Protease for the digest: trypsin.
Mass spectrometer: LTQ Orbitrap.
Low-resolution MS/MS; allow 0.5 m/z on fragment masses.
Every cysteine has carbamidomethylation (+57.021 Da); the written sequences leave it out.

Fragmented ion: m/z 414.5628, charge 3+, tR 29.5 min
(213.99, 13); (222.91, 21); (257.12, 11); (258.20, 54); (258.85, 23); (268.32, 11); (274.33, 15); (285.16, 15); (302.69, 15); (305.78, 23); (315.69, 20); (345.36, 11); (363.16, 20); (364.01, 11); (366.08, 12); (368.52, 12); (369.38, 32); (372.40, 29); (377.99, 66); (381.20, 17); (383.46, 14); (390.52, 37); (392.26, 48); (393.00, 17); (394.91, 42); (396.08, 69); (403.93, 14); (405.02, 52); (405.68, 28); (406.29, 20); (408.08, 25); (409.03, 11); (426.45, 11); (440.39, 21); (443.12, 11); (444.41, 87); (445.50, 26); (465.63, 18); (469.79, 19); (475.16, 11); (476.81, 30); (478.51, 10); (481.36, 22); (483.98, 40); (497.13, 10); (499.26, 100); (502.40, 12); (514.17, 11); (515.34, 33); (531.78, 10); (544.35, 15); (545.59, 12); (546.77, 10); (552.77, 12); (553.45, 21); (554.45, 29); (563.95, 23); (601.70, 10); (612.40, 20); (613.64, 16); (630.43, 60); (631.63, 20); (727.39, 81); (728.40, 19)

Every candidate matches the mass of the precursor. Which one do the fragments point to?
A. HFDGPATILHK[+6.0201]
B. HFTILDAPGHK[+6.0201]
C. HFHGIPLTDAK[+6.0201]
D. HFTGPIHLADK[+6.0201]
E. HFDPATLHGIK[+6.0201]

B, that is, HFTILDAPGHK[+6.0201]. Ion matches (b and y): 8 for A, 15 for B, 6 for C, 6 for D and 4 for E.

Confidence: secure
Peak identities:
257.12 → a_2
258.20 → y_5²⁺
285.16 → b_2
315.69 → y_6²⁺
372.40 → y_7²⁺
444.41 → y_4
445.50 → y_4 isotope
476.81 → b_9²⁺
499.26 → b_4
515.34 → y_5
552.77 → y_10²⁺
612.40 → b_5
630.43 → y_6
727.39 → b_6
728.40 → b_6 isotope